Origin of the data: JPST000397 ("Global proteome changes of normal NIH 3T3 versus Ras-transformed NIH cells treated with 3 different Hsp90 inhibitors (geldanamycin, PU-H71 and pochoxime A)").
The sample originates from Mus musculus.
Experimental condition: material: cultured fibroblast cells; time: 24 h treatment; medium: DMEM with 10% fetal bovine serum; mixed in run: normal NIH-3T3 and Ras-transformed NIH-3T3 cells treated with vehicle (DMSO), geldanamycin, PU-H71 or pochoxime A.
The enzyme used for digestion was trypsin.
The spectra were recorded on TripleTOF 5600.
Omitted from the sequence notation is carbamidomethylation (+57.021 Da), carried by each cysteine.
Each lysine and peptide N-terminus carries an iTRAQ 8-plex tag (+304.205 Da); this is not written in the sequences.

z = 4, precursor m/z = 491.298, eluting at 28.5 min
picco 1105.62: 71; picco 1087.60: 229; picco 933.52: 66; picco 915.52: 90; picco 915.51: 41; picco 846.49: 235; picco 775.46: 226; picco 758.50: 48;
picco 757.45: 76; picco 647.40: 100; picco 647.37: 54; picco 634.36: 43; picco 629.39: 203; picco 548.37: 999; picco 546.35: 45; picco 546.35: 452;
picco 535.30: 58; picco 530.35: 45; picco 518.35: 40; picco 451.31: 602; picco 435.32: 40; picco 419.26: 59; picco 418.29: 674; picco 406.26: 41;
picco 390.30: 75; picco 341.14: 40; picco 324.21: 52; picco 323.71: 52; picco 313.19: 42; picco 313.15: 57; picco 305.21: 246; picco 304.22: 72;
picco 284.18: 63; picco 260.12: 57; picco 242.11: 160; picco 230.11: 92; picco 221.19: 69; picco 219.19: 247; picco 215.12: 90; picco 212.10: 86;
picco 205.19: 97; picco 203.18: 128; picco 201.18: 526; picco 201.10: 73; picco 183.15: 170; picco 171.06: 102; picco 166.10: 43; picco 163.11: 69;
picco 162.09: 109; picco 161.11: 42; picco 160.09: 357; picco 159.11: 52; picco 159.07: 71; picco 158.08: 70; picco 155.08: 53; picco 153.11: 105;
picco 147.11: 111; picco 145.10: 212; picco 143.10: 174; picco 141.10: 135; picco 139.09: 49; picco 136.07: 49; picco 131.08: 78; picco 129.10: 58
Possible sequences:
- LQTQASATVPIPK	very high, 99%
Modified residues: only the fixed ones | Theoretical neutral mass: 1961.1771 Da | Backbone bonds with an ion: 10 of 12 | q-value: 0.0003 | Protein's organism: Mus musculus | Observed mass: 1961.163 Da
Peak assignments:
548.37 y2
418.29 b1
451.31 y1
305.21 tag ion
846.49 b5
1087.60 b8-H2O
775.46 b4
629.39 b3-H2O
242.11 internal SAT-H2O
647.40 b3
230.11 internal QT
915.52 b6-H2O
212.10 internal QT-H2O
131.08 internal AS-CO
757.45 b4-H2O
390.30 a1
1105.62 b8
159.07 internal AS
933.52 b6
260.12 internal SAT
758.50 y4
546.35 b2
530.35 y2-H2O